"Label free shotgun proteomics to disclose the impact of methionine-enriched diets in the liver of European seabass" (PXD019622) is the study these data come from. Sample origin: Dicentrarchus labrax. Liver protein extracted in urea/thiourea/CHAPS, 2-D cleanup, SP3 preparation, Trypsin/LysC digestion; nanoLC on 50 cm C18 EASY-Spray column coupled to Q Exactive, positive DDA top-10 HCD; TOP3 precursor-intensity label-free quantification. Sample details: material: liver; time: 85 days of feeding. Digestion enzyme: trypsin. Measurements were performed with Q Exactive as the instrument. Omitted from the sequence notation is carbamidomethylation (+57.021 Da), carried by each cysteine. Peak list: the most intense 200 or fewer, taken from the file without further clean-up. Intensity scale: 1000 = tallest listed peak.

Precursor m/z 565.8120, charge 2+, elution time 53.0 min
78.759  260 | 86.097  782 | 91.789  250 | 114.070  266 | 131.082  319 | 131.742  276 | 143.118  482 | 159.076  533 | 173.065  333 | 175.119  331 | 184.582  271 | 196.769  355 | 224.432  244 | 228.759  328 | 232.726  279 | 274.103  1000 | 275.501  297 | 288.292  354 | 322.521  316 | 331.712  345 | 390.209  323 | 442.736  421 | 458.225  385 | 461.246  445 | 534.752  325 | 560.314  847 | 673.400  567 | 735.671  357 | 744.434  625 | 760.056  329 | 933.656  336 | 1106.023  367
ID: SADIALVAGGTR
Certainty: 99%
PTMs: none
Molecular formula: C47H83N15O17
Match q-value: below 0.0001
Protein match: Large ribosomal subunit protein uL2m (mrpl2, A0A8C4IIZ2)
Location: 133-144
Organism: Dicentrarchus labrax
Precursor neutral mass: 1129.609 Da
Stretches of unproven order: S1-A2, G9-T11
Assignments: Imm-L/I 86.097, a2 131.082, b2 159.076, y1 175.119, b3 274.103, y4 390.209, b5 458.225, y5 461.246, y6 560.314, y7 673.400, y8 744.434